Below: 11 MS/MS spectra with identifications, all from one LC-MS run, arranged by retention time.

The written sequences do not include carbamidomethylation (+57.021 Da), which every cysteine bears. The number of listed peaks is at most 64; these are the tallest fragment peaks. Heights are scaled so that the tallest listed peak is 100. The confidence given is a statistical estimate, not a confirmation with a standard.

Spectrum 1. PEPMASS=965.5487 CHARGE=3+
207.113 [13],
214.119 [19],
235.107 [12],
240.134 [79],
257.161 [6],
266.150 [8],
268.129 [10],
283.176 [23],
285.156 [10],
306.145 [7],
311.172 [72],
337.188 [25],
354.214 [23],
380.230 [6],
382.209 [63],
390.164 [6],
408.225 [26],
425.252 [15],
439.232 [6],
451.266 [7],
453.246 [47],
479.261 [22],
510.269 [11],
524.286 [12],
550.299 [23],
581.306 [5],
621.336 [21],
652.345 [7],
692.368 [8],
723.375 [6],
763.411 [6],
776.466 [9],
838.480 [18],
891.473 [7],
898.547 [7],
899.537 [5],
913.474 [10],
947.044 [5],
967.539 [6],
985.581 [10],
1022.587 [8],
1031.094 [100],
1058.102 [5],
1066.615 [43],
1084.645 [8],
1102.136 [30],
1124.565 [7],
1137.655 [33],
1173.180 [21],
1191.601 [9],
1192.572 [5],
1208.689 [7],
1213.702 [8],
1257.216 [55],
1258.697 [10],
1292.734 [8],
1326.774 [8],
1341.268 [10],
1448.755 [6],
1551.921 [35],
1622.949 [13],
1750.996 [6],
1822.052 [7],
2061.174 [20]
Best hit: AAAPAPAAAAAPAAAQAPKLEVSPLRGQTVK (prob. 99%)
Peak assignments: y(8) 898.55 | y(9) 985.58 | y(10) 1084.65 | y(11) 1213.70 | y(12) 1326.77 | y(14) 1551.92 | y(14) 2+ 776.47 | y(15) 1622.95 | y(17) 1822.05 | y(18) 2+ 947.04 | y(20) 2061.17 | y(20) 2+ 1031.09 | y(21) 2+ 1066.62 | y(22) 2+ 1102.14 | y(23) 2+ 1137.66 | y(24) 2+ 1173.18 | y(25) 2+ 1208.69 | y(26) 2+ 1257.22 | y(27) 2+ 1292.73 | y(28) 2+ 1341.27 | b(3) 214.12 | b(4) 311.17 | b(5) 382.21 | b(6) 479.26 | b(7) 550.30 | b(8) 621.34 | b(9) 692.37 | b(10) 763.41 | y(20)-NH3 2+ 1022.59 | y(21)-NH3 2+ 1058.10 | a(4) 283.18 | a(5) 354.21 | a(6) 451.27 | int(AAP) 240.13 | int(PAP) 266.15 | int(AAAA) 285.16 | int(APAP) 337.19 | int(PAPAA) 408.23 | int(QAPK) 425.25 | int(PAAAQ) 439.23 | int(PAAAAA) 453.25 | int(PAAAQA) 510.27

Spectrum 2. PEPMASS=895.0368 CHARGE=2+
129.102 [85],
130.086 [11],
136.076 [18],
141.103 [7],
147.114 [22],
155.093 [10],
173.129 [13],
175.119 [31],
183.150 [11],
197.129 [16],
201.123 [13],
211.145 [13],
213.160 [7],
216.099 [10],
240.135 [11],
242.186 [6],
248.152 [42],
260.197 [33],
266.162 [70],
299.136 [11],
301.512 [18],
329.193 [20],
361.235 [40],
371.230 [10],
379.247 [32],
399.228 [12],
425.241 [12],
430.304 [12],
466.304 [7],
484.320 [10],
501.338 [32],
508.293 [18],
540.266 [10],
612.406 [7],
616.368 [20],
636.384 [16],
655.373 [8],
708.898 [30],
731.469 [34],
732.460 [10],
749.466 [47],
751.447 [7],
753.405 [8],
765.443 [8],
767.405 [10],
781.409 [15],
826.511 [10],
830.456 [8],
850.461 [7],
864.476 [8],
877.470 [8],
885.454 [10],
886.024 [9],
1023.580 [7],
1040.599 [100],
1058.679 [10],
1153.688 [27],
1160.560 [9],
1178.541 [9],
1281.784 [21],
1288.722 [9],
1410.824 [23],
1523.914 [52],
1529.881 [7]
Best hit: HKIEKLPLVDDAGILK (prob. 99%)
Peak assignments: y(1) 147.11 | y(2) 260.20 | y(4) 430.30 | y(5) 501.34 | y(6) 616.37 | y(8) 830.46 | y(10) 1040.60 | y(11) 1153.69 | y(12) 1281.78 | y(13) 1410.82 | y(14) 1523.91 | y(15) 2+ 826.51 | b(2) 266.16 | b(3) 379.25 | b(4) 508.29 | b(5) 636.38 | b(6) 749.47 | b(9) 1058.68 | b(11) 1288.72 | b(13) 2+ 708.90 | b(14) 1529.88 | b(14) 2+ 765.44 | y(1)-H2O 129.10 | y(1)-NH3 130.09 | y(2)-H2O 242.19 | y(5)-NH3 484.32 | y(10)-NH3 1023.58 | b(2)-H2O 248.15 | b(3)-H2O 361.24 | b(6)-H2O 731.47 | parent-H2O 2+ 886.02 | int(LP-CO) 183.15 | int(LP) 211.15 | int(LV) 213.16 | int(KIE) 371.23 | int(PLVD) 425.24 | int(PLVDD) 540.27

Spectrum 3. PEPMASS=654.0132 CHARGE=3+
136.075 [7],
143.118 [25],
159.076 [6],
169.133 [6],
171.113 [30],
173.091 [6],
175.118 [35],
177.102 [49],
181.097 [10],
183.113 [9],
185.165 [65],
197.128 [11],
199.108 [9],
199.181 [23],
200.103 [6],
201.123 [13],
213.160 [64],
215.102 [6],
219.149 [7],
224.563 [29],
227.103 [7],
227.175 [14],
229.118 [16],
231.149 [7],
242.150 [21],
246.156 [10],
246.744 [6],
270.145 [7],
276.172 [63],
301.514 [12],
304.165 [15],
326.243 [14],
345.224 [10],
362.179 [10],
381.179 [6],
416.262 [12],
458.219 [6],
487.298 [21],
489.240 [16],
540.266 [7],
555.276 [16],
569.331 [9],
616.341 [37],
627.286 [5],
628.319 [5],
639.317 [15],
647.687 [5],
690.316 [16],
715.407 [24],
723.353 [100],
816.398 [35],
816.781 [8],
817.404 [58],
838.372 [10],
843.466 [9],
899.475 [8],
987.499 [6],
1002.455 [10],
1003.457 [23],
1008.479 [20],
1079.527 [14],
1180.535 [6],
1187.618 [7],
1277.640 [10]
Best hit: VLILDEPTAGLDPHGQER (prob. 99%)
Peak assignments: y(1) 175.12 | y(2) 304.17 | y(4) 489.24 | y(6) 723.35 | y(6) 2+ 362.18 | y(7) 838.37 | y(9) 1008.48 | y(10) 1079.53 | y(10) 2+ 540.27 | y(12) 1277.64 | y(12) 2+ 639.32 | b(2) 213.16 | b(3) 326.24 | a(2) 185.17 | int(PTA) 270.15 | int(PTAGLD) 555.28
Apparently also in the isolation window: AVAVGCDVSDAAQVEAAVAR, charge 3, m/z 653.66; its peaks: b(2) 171.11 | b(3) 242.15 | y(2) 246.16 | y(3) 345.22 | y(4) 416.26 | y(5) 487.30 | y(6) 616.34 | y(7) 715.41 | y(8) 843.47

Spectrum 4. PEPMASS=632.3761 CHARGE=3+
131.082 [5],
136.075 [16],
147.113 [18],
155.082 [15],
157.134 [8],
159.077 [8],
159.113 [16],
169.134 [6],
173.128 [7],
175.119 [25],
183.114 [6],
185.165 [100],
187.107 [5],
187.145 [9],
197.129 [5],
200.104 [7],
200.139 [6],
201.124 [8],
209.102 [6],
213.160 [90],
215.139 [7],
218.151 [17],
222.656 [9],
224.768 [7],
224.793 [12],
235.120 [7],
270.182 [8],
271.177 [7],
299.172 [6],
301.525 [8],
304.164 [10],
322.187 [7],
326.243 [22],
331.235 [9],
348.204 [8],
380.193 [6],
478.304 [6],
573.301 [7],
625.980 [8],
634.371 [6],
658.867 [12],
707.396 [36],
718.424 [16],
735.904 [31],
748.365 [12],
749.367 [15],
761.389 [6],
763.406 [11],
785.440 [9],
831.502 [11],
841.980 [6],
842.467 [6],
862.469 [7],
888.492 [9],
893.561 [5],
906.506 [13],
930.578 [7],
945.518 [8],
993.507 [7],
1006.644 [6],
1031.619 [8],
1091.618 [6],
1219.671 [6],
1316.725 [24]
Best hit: IVLVGPPGAGKGTQAAFLAK (prob. 99%)
Peak assignments: y(1) 147.11 | y(2) 218.15 | y(3) 331.24 | y(4) 478.30 | y(9) 906.51 | y(11) 1091.62 | y(13) 1219.67 | y(14) 1316.73 | y(14) 2+ 658.87 | y(15) 2+ 707.40 | y(16) 2+ 735.90 | y(17) 2+ 785.44 | y(18) 2+ 841.98 | b(2) 213.16 | b(3) 326.24 | y(2)-H2O 200.14 | y(2)-NH3 201.12 | y(9)-H2O 888.49 | a(2) 185.17 | int(GT-CO) 131.08 | int(GP) 155.08 | int(GT) 159.08 | int(QA) 200.10 | int(LVG) 270.18 | int(PPGAG) 380.19

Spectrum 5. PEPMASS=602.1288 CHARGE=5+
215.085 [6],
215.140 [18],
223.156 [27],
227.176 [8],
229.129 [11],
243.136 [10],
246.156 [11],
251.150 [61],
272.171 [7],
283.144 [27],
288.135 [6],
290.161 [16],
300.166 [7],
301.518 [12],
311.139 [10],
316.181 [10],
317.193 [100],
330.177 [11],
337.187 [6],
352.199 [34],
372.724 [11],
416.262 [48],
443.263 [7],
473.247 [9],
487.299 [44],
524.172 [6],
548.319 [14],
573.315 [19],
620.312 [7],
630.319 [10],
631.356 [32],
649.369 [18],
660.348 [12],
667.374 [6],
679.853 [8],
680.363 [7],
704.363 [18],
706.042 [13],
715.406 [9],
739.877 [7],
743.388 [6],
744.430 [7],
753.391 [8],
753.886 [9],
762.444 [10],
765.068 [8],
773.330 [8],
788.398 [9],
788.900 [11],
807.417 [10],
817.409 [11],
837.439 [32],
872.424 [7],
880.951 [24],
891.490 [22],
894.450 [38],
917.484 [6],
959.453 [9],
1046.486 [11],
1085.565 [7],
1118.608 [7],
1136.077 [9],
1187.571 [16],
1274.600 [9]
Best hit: HLTPVTLELGGKSPAFVDRGTDLDAVAAR (prob. 99%)
Peak assignments: y(2) 246.16 | y(3) 317.19 | y(4) 416.26 | y(5) 487.30 | y(7) 715.41 | y(12) 2+ 630.32 | y(13) 2+ 679.85 | y(14) 2+ 753.39 | y(15) 2+ 788.90 | y(16) 2+ 837.44 | y(17) 2+ 880.95 | y(21) 3+ 706.04 | b(2) 251.15 | b(3) 352.20 | b(5) 548.32 | b(6) 649.37 | b(7) 762.44 | b(8) 891.49 | b(11) 1118.61 | b(13) 2+ 667.37 | y(2)-NH3 229.13 | y(3)-NH3 300.17 | y(17)-NH3 2+ 872.42 | b(6)-H2O 631.36 | b(6)-H2O 2+ 316.18 | b(7)-H2O 744.43 | b(7)-H2O 2+ 372.72 | a(2) 223.16 | int(LT) 215.14 | int(LE) 243.14 | int(GGKS) 330.18 | y(14) 2+ isotope 753.89

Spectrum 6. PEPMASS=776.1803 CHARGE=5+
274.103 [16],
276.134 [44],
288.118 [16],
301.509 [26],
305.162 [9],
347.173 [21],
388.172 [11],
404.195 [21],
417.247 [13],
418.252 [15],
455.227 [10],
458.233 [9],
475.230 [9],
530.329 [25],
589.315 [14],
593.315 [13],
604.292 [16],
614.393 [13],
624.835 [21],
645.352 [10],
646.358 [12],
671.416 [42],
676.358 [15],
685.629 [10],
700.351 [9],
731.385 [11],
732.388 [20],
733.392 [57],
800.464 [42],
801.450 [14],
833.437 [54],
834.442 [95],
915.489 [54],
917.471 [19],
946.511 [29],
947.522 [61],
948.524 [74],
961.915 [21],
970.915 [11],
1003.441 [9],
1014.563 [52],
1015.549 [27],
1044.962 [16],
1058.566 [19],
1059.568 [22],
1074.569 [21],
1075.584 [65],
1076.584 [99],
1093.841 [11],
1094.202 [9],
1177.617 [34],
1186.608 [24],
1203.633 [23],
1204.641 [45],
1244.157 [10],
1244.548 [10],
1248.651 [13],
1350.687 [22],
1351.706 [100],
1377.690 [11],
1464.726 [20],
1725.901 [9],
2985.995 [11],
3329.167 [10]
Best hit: VLDSAIANAAHNYDHSDASSLFISEAYVDEGPTLKR (prob. 90%)
Peak assignments: y(5) 614.39 | y(6) 671.42 | y(7) 800.46 | y(8) 915.49 | y(9) 1014.56 | y(10) 2+ 589.32 | y(11) 1248.65 | y(11) 2+ 624.84 | y(12) 1377.69 | y(13) 1464.73 | b(12) 1177.62
Apparently also in the isolation window: AQFQQLTSDLLER, charge 2, m/z 774.91; its peaks: b(3) 347.17 | y(3) 417.25 | b(4) 475.23 | y(4) 530.33 | y(5) 645.35 | y(6) 732.39 | y(7) 833.44

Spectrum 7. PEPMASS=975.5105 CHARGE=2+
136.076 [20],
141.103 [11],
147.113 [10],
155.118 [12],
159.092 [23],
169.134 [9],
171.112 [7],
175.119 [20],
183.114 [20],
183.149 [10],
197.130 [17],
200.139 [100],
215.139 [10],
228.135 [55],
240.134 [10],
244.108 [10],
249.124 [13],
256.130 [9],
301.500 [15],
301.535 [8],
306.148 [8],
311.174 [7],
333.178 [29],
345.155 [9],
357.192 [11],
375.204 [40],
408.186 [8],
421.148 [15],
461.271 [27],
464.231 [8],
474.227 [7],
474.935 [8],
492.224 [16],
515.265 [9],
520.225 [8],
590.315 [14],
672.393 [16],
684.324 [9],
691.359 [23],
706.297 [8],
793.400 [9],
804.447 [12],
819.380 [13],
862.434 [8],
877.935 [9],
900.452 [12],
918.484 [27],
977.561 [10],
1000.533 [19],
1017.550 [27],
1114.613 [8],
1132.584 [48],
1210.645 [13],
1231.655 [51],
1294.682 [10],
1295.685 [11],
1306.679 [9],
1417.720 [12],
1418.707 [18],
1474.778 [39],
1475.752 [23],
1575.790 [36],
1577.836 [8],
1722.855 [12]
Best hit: NLFTGWVDVNLTEKGEK (prob. 90%)
Peak assignments: y(1) 147.11 | y(3) 333.18 | y(4) 461.27 | y(5) 590.32 | y(6) 691.36 | y(7) 804.45 | y(8) 918.48 | y(9) 1017.55 | y(10) 1132.58 | y(11) 1231.66 | y(12) 1417.72 | y(13) 1474.78 | y(14) 1575.79 | y(15) 1722.86 | b(2) 228.14 | b(3) 375.20 | y(9)-NH3 1000.53 | b(3)-H2O 357.19 | b(5)-H2O 515.27 | a(2) 200.14 | int(LT-H2O) 197.13 | int(LT) 215.14 | int(GW) 244.11 | int(FT) 249.12 | int(TGW) 345.16 | int(FTGW) 492.22 | W immonium 159.09

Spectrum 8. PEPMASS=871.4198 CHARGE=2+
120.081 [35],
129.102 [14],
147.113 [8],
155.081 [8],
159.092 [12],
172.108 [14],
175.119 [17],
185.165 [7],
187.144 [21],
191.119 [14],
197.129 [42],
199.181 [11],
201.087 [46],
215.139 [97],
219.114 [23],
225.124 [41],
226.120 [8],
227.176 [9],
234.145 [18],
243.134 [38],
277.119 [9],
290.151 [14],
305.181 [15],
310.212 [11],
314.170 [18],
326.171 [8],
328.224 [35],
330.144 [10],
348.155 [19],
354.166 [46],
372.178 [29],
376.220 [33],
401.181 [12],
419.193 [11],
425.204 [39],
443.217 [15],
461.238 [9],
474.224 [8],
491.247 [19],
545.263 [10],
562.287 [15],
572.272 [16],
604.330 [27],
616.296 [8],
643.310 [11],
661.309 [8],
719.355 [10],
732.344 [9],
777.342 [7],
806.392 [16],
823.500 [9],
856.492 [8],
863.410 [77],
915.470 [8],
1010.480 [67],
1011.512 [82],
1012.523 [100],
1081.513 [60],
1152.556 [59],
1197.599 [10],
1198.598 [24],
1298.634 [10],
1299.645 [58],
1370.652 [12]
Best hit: ELEAFAAFGSDLDAASK (prob. 99%)
Peak assignments: y(1) 147.11 | y(2) 234.15 | y(3) 305.18 | y(4) 376.22 | y(5) 491.25 | y(6) 604.33 | y(7) 719.36 | y(8) 806.39 | y(9) 863.41 | y(10) 1010.48 | y(11) 1081.51 | y(12) 1152.56 | y(14) 1370.65 | b(2) 243.13 | b(3) 372.18 | b(4) 443.22 | b(6) 661.31 | y(1)-H2O 129.10 | y(5)-NH3 474.22 | b(2)-H2O 225.12 | b(3)-H2O 354.17 | b(4)-H2O 425.20 | b(5)-H2O 572.27 | b(6)-H2O 643.31 | a(2) 215.14 | int(AF-CO) 191.12 | int(EA) 201.09 | int(AF) 219.11 | int(AFA) 290.15 | int(LEA) 314.17 | int(EAF-H2O) 330.14 | int(EAF) 348.16 | int(EAFA) 419.19 | int(LEAF) 461.24 | F immonium 120.08

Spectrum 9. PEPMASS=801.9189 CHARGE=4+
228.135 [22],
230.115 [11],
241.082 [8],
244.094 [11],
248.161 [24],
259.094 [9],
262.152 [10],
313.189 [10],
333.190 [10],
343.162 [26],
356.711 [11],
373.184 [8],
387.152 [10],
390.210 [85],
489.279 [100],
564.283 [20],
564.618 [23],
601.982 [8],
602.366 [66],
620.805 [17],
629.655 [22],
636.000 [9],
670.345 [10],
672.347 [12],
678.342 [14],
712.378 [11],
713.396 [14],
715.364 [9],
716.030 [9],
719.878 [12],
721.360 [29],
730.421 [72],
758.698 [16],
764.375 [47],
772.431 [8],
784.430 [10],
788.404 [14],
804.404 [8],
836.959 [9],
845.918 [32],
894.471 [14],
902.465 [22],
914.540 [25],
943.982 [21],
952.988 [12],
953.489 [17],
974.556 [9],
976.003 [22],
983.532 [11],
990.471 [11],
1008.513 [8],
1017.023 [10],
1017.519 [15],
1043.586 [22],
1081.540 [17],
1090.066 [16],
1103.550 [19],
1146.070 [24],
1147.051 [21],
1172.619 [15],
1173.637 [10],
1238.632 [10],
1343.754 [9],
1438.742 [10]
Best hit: RFGVQSEEGIHVVHDLTQEELAQLVGASR (prob. 99%)
Peak assignments: y(2) 262.15 | y(3) 333.19 | y(4) 390.21 | y(5) 489.28 | y(6) 602.37 | y(7) 730.42 | y(9) 914.54 | y(10) 1043.59 | y(11) 1172.62 | b(7) 804.40 | b(9) 990.47 | b(10) 1103.55 | b(11) 2+ 620.81 | b(12) 2+ 670.35 | b(13) 1438.74 | b(13) 2+ 719.88 | b(14) 2+ 788.40 | b(15) 2+ 845.92 | b(15) 3+ 564.28 | b(16) 2+ 902.47 | b(16) 3+ 601.98 | b(17) 2+ 952.99 | b(18) 2+ 1017.02 | b(18) 3+ 678.34 | b(19) 2+ 1081.54 | b(19) 3+ 721.36 | b(20) 2+ 1146.07 | b(20) 3+ 764.38 | y(4)-NH3 373.18 | y(7)-NH3 713.40 | y(7)-H2O 2+ 356.71 | y(8)-NH3 784.43 | b(17)-H2O 2+ 943.98 | b(18)-NH3 2+ 1008.51 | int(VQ) 228.14 | int(TQ) 230.12 | int(EE-H2O) 241.08 | int(EE) 259.09 | int(LAQ) 313.19 | int(QEE) 387.15 | b(15) 3+ isotope 564.62 | b(17) 2+ isotope 953.49 | b(18) 2+ isotope 1017.52

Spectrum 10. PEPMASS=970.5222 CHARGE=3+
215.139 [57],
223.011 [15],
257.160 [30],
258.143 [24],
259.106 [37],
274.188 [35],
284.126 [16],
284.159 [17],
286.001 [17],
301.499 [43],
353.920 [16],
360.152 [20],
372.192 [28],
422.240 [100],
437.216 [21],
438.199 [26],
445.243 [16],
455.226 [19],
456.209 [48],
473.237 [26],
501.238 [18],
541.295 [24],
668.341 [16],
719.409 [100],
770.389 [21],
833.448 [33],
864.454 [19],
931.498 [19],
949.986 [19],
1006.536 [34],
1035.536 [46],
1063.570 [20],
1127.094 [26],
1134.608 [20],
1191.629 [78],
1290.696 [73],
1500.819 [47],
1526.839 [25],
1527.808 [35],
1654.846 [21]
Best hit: ITSGNLAELIDQQHVVGVTTNPSIFQK (prob. 90%)
Peak assignments: y(3) 422.24 | y(6) 719.41 | y(7) 833.45 | y(9) 1035.54 | y(10) 1134.61 | y(11) 1191.63 | y(12) 1290.70 | y(14) 1526.84 | y(20) 2+ 1127.09 | b(2) 215.14 | b(5) 473.24 | y(2)-H2O 257.16 | y(2)-NH3 258.14 | b(3)-H2O 284.16 | b(5)-H2O 455.23 | b(5)-NH3 456.21 | int(TSGN) 360.15 | int(PSIF) 445.24

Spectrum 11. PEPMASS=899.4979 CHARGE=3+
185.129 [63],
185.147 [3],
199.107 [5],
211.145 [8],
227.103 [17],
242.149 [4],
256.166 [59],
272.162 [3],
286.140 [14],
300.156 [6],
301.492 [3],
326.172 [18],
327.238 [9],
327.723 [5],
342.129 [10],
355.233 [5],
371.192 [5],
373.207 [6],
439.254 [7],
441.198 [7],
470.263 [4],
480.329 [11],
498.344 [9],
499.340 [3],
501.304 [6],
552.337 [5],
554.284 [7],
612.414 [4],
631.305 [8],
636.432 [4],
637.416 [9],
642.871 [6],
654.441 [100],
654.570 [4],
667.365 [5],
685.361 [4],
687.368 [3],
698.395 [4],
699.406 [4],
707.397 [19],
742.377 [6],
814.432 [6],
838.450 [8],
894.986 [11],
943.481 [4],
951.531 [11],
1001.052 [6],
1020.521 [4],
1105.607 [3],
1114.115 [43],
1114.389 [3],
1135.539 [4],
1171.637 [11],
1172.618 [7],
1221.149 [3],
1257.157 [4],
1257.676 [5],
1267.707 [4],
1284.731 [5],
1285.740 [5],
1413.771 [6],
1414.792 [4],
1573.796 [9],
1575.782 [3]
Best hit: ALAVDPEVLLFDEPFSALDPLIRR (prob. 90%)
Peak assignments: y(5) 654.44 | y(5) 2+ 327.72 | y(11) 1284.73 | y(11) 2+ 642.87 | y(12) 1413.77 | y(12) 2+ 707.40 | y(14) 2+ 838.45 | y(15) 2+ 894.99 | y(16) 2+ 951.53 | y(17) 2+ 1001.05 | y(19) 2+ 1114.12 | y(20) 2+ 1171.64 | y(21) 2+ 1221.15 | b(2) 185.13 | b(3) 256.17 | b(4) 355.23 | b(5) 470.26 | y(5)-NH3 637.42 | y(11)-NH3 1267.71 | y(12)-H2O 2+ 698.40 | y(19)-NH3 2+ 1105.61 | a(4) 327.24 | int(PE-CO) 199.11 | int(PL) 211.15 | int(PE) 227.10 | int(SAL) 272.16 | int(AVD) 286.14 | int(ALD) 300.16 | int(PEV) 326.17 | int(DPE) 342.13 | int(PEVL) 439.25 | int(VDPE) 441.20 | int(PLIR) 480.33 | int(PEVLL) 552.34 | int(PFSALD) 631.31 | int(PEVLLF) 699.41 | y(11) isotope 1285.74

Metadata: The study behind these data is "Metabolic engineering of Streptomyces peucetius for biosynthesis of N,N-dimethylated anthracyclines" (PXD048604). The biological source of the sample is Streptomyces peucetius subsp. caesius. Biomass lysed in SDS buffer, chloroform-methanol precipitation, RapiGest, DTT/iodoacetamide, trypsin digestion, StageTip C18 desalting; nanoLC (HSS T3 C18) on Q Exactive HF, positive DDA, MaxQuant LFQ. Protein cleavage by trypsin. The measurements used Q Exactive HF as the mass spectrometer and HCD for fragmentation.